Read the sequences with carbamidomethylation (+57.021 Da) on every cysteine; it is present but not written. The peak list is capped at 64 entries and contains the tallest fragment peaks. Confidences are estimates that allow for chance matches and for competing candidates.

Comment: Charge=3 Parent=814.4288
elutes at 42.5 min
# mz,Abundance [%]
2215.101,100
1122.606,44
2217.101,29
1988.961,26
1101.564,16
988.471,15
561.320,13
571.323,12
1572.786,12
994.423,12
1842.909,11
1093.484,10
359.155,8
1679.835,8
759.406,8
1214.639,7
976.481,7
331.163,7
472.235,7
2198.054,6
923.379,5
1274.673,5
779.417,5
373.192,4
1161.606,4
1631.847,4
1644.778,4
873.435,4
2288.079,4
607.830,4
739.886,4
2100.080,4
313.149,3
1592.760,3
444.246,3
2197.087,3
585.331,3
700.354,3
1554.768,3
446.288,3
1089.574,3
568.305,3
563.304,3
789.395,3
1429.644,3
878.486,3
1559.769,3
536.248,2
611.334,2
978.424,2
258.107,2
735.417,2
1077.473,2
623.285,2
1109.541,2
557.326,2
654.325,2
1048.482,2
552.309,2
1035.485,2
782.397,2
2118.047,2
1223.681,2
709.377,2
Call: LIPQFYSNGEAVPFVAHPNNVK (high)
Formula: C114H169N29O31
Share of listed intensity explained: 42%
Cleavages seen: 10 of 21
Organism: Flavobacterium johnsoniae
Measured neutral mass: 2440.265 Da
What each peak is:
mz,ion
258.107,internal-GEA
536.248,internal-PQFY
571.323,y5
611.334,y11 2+
623.285,internal-PQFYS
739.886,y14 2+
779.417,y7
878.486,y8
1122.606,y10
1679.835,y16
1842.909,y17
2118.047,y19
2197.087,y20-H2O
2198.054,y20-NH3
2215.101,y20

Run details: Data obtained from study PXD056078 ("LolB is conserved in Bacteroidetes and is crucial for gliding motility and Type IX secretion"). Organism of origin: Flavobacterium johnsoniae. enzyme=trypsin. Analysis was carried out on timsTOF Pro.